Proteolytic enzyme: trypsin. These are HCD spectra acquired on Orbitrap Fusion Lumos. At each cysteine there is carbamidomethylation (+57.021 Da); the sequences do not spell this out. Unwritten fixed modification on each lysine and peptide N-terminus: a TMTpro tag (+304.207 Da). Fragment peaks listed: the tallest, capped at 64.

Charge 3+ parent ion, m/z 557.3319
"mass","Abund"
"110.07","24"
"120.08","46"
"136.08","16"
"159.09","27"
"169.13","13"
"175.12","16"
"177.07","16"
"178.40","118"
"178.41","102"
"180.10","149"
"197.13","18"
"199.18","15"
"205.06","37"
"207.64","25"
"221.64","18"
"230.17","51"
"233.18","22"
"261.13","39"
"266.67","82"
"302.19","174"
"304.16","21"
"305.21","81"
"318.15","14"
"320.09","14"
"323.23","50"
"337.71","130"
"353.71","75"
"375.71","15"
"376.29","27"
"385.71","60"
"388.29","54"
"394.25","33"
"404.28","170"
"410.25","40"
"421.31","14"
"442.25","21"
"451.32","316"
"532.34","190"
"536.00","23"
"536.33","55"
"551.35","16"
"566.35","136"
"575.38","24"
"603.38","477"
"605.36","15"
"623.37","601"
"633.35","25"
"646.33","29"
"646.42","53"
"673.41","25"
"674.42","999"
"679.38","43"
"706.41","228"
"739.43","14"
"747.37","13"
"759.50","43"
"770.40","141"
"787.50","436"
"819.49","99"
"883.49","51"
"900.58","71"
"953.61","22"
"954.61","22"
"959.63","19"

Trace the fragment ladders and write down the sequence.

A neutral mass of 1668.974 Da follows from the precursor at m/z 557.3319 with charge 3+.

y series, read from the C-terminus, starting from water plus a proton (19.018):
y1 451.32: +432.30 = K(+304.21)
y2 566.35: +115.03 = D
y3 623.37: +57.02 = G
y4 770.40: +147.03 = M(+15.99)
y5 883.49: +113.09 = L/I
Between the last y ion and the whole peptide (MH+): 786.49 = an unresolved gap

Starting from a proton (1.007), the b series reads from the N-terminus:
b1 404.28: +403.27 = V with the terminal +304.21
b2 532.34: +128.06 = Q
b3 603.38: +71.04 = A
b4 674.42: +71.04 = A
b5 787.50: +113.08 = L/I
b6 900.58: +113.08 = L/I

The peptide assignment is VQAAILM[Oxidation]GDK, for which the calculated mass is 1668.973 Da. Telling L from I takes more than these masses.

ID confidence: 99%
Peak labels: 674.42 b4 | 623.37 y3 | 603.38 b3 | 787.50 b5 | 451.32 y1 | 706.41 y4-CH4SO | 532.34 b2 | 404.28 b1 | 770.40 y4 | 566.35 y2 | 819.49 y5-CH4SO | 305.21 tag ion | 353.71 y4-CH4SO^2+ | 900.58 b6 | 385.71 y4^2+ | 646.42 a4 | 883.49 y5 | 759.50 a5 | 410.25 y5-CH4SO^2+ | 261.13 int LM[Oxidation] | 205.06 int M[Oxidation]G | 376.29 a1 | 575.38 a3 | 536.00 precursor-CH4SO^3+ | 442.25 y5^2+ | 177.07 int M[Oxidation]G-CO | 605.36 y3-H2O | 320.09 int M[Oxidation]GD | 318.15 int LM[Oxidation]G